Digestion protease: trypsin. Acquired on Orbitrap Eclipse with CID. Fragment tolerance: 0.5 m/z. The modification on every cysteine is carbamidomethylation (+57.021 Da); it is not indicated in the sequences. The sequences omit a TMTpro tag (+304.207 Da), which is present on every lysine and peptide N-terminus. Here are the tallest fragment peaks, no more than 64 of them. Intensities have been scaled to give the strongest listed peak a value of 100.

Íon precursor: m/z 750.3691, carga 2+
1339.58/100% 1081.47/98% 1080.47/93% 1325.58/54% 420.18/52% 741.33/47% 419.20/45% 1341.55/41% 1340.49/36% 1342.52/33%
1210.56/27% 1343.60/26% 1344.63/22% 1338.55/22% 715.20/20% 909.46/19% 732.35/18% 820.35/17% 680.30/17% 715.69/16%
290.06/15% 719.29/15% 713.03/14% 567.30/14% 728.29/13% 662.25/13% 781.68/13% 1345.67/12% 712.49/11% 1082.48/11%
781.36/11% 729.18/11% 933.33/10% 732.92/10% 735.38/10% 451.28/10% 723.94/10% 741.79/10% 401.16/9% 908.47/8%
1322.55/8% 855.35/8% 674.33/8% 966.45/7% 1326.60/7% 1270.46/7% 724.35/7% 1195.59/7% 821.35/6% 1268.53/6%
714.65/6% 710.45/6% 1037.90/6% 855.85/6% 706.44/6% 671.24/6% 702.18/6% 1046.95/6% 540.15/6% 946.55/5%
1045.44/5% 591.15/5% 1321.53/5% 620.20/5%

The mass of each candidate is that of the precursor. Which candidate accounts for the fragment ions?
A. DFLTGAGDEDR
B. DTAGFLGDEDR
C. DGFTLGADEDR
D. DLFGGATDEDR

Option A, DFLTGAGDEDR.

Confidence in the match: confident
What each peak is: y2 at 290.06; y3-H2O at 401.16; y3 at 419.20; b1 at 420.18; b2 at 567.30; y5 at 591.15; y6 at 662.25; b3 at 680.30; y7-NH3 at 702.18; y7 at 719.29; precursor-H2O 2+ at 741.33; b4 at 781.36; y8 at 820.35; y8 isotope at 821.35; b6 at 909.46; y9 at 933.33; b7 at 966.45; y10 at 1080.47; b8 at 1081.47; b8 isotope at 1082.48; b9 at 1210.56; b10 at 1325.58; b10 isotope at 1326.60